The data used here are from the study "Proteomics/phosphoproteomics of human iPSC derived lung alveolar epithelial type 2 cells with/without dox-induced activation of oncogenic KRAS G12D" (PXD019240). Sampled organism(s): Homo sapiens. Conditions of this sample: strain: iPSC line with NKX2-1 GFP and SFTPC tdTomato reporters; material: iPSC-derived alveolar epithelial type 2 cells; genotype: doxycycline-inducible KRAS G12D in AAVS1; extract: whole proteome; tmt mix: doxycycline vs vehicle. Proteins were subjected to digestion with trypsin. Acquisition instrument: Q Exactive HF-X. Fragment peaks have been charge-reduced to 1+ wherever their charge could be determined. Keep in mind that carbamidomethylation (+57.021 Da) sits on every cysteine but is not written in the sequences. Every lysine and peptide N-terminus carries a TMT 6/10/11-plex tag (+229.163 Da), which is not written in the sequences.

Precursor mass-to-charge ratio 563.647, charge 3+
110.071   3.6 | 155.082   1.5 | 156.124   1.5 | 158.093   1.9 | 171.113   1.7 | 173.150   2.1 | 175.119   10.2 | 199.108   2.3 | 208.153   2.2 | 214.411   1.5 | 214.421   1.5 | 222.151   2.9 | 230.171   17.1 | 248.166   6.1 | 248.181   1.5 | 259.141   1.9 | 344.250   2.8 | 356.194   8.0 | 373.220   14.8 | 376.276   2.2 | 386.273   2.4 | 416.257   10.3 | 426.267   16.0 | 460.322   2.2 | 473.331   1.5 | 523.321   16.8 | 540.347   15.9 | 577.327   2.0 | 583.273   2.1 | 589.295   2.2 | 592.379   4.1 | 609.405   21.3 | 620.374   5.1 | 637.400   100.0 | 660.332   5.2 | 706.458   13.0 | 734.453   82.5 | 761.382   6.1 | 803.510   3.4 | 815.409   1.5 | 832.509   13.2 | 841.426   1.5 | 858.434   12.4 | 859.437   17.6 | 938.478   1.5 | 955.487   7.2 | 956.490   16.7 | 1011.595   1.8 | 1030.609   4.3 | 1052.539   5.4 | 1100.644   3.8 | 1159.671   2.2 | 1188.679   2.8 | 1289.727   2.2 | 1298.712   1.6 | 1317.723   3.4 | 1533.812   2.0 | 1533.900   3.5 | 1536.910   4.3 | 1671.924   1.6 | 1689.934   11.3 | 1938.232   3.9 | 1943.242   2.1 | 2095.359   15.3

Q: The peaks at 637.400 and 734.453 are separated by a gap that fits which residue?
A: Gap: 97.053 | Match: proline (P) | Residue mass: 97.053

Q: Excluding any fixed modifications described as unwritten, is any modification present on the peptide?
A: No modification to report.

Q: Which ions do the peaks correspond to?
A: 175.119 = y1+; 373.220 = y3+; 589.295 = y5+; 660.332 = y6+; 761.382 = y7+; 858.434 = y8+; 955.487 = y9+; 1052.539 = y10+; 386.273 = b1+; 222.151 = b2++; 540.347 = b3+; 637.400 = b4+; 734.453 = b5+; 416.257 = b6++; 1100.644 = b9+; 158.093 = y1-NH3+; 259.141 = y2-NH3+; 356.194 = y3-NH3+; 426.267 = b2-NH3+; 523.321 = b3-NH3+; 620.374 = b4-NH3+; 1011.595 = b8-H2O+; 1298.712 = b11-H2O+; 609.405 = a4+; 706.458 = a5+; 155.082 = internal GP; 171.113 = internal PT-CO; 199.108 = internal PT; 583.273 = internal PPTASE; 230.171 = intact tag

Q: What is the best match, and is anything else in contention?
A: RGPPPPPTASEPTR
Probability: 0.99
Close rivals: none found

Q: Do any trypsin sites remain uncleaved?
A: 1; cleavage was missed after R1.